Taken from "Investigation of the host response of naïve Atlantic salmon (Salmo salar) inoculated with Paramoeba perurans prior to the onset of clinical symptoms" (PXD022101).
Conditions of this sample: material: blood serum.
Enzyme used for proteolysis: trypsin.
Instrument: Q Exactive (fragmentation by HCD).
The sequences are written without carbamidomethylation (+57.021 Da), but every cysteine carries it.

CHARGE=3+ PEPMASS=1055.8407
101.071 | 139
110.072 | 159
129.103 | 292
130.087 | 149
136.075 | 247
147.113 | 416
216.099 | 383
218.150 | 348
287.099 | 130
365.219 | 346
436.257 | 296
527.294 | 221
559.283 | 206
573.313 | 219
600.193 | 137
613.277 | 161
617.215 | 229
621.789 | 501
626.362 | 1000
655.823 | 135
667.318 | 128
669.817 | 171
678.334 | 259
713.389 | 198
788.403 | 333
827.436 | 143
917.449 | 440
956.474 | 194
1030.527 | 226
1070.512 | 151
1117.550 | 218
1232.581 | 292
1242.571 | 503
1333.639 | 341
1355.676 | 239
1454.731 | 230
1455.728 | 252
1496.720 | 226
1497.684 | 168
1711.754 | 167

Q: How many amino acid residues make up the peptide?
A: Peptide length = 28 residues.

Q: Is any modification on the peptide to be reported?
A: Nope.

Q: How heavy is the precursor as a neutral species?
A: The value is 3164.500 Da, the product of (m/z − 1.00728) and 3.

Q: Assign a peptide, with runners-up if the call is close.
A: ERQLVSNENGDLVSQYTDSLESQHAFAK
Conf.: 99%

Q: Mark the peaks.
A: 101.071 = imm(Q), 110.072 = imm(H), 129.103 = y1-18, 130.087 = y1-17, 136.075 = imm(Y), 147.113 = y1, 216.099 = internal-SQ, 218.150 = y2, 287.099 = internal-NGD, 365.219 = y3, 436.257 = y4, 527.294 = b4, 559.283 = y10^2, 573.313 = y5, 613.277 = b11-17^2, 621.789 = b11^2, 626.362 = b5, 667.318 = y12^2, 669.817 = b12-17^2, 678.334 = b12^2, 713.389 = b6, 788.403 = y7, 827.436 = b7, 917.449 = y8, 956.474 = b8, 1030.527 = y9, 1070.512 = b9, 1117.550 = y10, 1232.581 = y11, 1242.571 = b11, 1333.639 = y12, 1355.676 = b12, 1454.731 = b13, 1455.728 = b13 M+1, 1496.720 = y13

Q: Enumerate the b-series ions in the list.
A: b4, b5, b6, b7, b8, b9, b11, b12 and b13.